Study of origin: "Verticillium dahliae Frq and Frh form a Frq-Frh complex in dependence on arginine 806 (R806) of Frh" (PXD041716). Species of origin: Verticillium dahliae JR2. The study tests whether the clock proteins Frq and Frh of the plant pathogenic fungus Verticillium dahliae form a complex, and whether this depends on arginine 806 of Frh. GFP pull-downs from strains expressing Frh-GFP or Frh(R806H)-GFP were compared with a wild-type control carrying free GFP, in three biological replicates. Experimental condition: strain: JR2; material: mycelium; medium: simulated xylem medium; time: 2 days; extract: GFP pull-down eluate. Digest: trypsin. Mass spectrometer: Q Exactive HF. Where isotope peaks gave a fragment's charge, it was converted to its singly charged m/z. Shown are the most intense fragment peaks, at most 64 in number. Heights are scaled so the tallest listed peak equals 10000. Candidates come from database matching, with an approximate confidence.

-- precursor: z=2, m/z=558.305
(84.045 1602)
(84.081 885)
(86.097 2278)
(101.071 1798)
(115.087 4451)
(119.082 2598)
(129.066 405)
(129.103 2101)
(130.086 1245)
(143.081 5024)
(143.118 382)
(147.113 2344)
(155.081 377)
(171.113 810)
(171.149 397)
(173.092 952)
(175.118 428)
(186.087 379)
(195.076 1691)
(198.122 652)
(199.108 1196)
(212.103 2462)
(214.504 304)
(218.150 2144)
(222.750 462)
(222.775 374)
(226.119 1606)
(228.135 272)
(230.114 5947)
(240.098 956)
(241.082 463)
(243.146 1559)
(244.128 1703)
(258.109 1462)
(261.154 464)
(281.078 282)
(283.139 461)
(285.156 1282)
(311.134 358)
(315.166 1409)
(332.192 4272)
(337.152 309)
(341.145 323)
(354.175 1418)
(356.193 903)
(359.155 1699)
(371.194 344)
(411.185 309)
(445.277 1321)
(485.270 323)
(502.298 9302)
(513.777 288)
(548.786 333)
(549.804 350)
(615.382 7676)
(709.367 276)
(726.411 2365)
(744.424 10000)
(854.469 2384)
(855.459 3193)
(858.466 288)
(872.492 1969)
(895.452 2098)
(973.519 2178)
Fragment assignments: y1 at 147.113 | y2 at 218.150 | y3 at 332.192 | y4 at 445.277 | y5 at 502.298 | y6 at 615.382 | y7 at 744.424 | b2 at 143.081 | b3 at 244.128 | y1-H2O at 129.103 | y1-NH3 at 130.086 | y3-NH3 at 315.166 | y5-NH3 at 485.270 | y7-H2O at 726.411 | y8-H2O at 854.469 | y8-NH3 at 855.459 | y10-H2O(2+) at 513.777 | b3-H2O at 226.119 | b4-H2O at 354.175 | a2 at 115.087 | int LG-CO at 143.118 | int AT-H2O at 155.081 | int LG at 171.113 | int AT at 173.092 | int NA at 186.087 | int TQ-H2O at 212.103 | int LN at 228.135 | int TQ at 230.114 | int QE-H2O at 240.098 | int QE at 258.109 | int GLN at 285.156 | int TQE-H2O at 341.145 | int GLNA at 356.193 | int TQE at 359.155 | int QEL at 371.194 | Imm-E-H2O at 84.045 | Imm-K-NH3 at 84.081 | Imm-L/I at 86.097 | Imm-Q at 101.071
Likeliest peptide: AATQELGLNAK
Estimated confidence: high, 99%
Modifications: none; Chemical formula: C47H82N14O17; Theoretical neutral mass: 1114.5982 Da; Cleavages seen: 9 of 10; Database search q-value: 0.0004; Stretches of unproven order: none